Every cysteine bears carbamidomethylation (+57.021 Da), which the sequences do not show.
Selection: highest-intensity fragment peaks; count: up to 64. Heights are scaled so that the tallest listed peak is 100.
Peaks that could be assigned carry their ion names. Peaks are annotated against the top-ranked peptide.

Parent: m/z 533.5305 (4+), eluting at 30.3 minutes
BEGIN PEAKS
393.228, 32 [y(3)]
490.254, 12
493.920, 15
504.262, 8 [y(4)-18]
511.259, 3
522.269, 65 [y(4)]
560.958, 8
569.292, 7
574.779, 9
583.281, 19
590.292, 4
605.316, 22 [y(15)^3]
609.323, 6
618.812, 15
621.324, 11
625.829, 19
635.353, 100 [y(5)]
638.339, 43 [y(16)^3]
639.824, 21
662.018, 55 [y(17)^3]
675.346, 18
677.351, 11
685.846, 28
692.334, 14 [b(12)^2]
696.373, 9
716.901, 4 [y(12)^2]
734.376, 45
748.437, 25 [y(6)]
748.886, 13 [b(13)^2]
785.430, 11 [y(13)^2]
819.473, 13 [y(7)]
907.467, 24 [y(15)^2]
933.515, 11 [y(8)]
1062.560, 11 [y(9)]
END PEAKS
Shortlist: {"FAVDEHNKKENALLEFAR": "very high, 99%"}
Modified residues: none
Elemental formula: C95H147N27O29
Calculated monoisotopic mass: 2130.0858 Da
Precursor mass error: +3.3 ppm
Residues whose order the peaks leave open: D4-E5, N7-K9, F16-R18

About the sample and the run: Biological source: Arabidopsis thaliana. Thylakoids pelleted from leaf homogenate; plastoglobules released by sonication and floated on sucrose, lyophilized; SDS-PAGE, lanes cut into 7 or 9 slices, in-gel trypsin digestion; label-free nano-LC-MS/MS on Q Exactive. Conditions of this sample: strain: Col-0; time: 2.5 weeks growth; medium: soil, 16 hour photoperiod. The digest was prepared with trypsin. Instrument of acquisition: Q Exactive.